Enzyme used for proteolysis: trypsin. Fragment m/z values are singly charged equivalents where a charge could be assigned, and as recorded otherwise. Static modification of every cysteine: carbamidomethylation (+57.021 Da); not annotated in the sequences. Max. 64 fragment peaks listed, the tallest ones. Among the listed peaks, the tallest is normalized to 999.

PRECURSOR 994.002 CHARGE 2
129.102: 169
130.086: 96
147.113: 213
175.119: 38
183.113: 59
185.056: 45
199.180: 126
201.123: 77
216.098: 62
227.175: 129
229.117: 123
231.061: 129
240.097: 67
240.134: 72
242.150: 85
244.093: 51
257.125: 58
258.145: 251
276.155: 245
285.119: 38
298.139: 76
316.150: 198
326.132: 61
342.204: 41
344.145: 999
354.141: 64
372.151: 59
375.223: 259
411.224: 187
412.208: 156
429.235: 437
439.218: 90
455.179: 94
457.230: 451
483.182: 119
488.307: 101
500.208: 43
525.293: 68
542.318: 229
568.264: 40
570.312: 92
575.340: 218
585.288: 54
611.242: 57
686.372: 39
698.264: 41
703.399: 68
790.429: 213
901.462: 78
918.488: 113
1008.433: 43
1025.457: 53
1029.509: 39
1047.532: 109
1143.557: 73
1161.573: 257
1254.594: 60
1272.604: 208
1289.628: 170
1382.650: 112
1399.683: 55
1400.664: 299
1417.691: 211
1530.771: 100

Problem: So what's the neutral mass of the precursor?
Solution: That works out to 1985.989 Da: (m/z − 1.00728) × 2.

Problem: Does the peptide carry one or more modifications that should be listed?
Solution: Yes, this peptide has deamidation on N2.

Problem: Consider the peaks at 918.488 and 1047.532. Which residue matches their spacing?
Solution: A gap of 129.044 fits glutamate (E), residue mass 129.043.

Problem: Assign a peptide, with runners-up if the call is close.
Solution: LN(+0.98)DLIQQNEQSQSLVEK
Match probability: 98%
Lower-ranked matches: none in contention

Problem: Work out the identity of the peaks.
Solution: 147.113 is y(1); 276.155 is y(2); 375.223 is y(3); 488.307 is y(4); 575.340 is y(5); 703.399 is y(6); 790.429 is y(7); 918.488 is y(8); 1047.532 is y(9); 1161.573 is y(10); 1289.628 is y(11); 1417.691 is y(12); 1530.771 is y(13); 229.117 is b(2); 344.145 is b(3); 457.230 is b(4); 570.312 is b(5); 129.102 is y(1)-H2O; 130.086 is y(1)-NH3; 258.145 is y(2)-H2O; 686.372 is y(6)-NH3; 901.462 is y(8)-NH3; 1143.557 is y(10)-H2O; 1272.604 is y(11)-NH3; 1399.683 is y(12)-H2O; 1400.664 is y(12)-NH3; 326.132 is b(3)-H2O; 439.218 is b(4)-H2O; 201.123 is a(2); 316.150 is a(3); 429.235 is a(4); 542.318 is a(5); 199.180 is internal LI-CO; 216.098 is internal QS; 227.175 is internal LI; 231.061 is internal N(+0.98)D; 242.150 is internal IQ; 244.093 is internal NE; 257.125 is internal QQ; 342.204 is internal DLI; 354.141 is internal QNE-H2O; 372.151 is internal QNE; 500.208 is internal QQNE

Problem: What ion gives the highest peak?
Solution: The peak at m/z 344.145 is b(3): the first 3 residues (LND), charge 1+.

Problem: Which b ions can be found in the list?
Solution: b2, b3, b4 and b5.

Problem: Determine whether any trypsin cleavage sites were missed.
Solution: Count: 0.

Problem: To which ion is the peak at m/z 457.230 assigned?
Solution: The ion b(4) gives the peak at m/z 457.230; it corresponds to the first 4 residues (LNDL), charge 1+.